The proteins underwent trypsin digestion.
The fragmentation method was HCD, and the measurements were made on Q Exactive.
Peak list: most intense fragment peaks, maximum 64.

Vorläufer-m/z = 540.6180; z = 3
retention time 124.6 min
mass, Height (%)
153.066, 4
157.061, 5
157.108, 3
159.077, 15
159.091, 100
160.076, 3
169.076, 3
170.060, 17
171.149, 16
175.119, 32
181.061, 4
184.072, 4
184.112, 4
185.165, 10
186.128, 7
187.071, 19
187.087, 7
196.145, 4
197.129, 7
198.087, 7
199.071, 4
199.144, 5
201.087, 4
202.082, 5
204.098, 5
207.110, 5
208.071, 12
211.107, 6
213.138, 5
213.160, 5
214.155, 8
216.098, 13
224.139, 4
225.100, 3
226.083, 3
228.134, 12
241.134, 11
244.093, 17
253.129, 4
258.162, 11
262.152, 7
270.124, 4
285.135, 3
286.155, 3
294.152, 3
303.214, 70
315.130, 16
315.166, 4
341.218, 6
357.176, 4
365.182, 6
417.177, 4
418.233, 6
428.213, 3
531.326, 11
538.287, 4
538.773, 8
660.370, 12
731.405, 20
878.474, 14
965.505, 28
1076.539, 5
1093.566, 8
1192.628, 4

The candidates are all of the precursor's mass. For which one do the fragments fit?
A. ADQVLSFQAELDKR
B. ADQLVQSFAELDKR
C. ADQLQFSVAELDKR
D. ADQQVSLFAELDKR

B = ADQLVQSFAELDKR. Matches (b and y ions) = 9 for A, 12 for B, 10 for C and 9 for D.

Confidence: high
Annotation:
  157.11 y1-H2O
  159.08 a2
  175.12 y1
  185.17 internal LV-CO
  187.07 b2
  198.09 internal QS-H2O
  201.09 internal AE
  213.16 internal LV
  216.10 internal QS
  228.13 internal VQ
  244.09 internal DQ
  303.21 y2
  315.13 b3
  315.17 internal VQS
  341.22 internal QLV
  357.18 internal DQL
  428.21 b4
  531.33 y4
  538.77 y9-NH3++
  660.37 y5
  731.41 y6
  878.47 y7
  965.51 y8
  1076.54 y9-NH3
  1093.57 y9
  1192.63 y10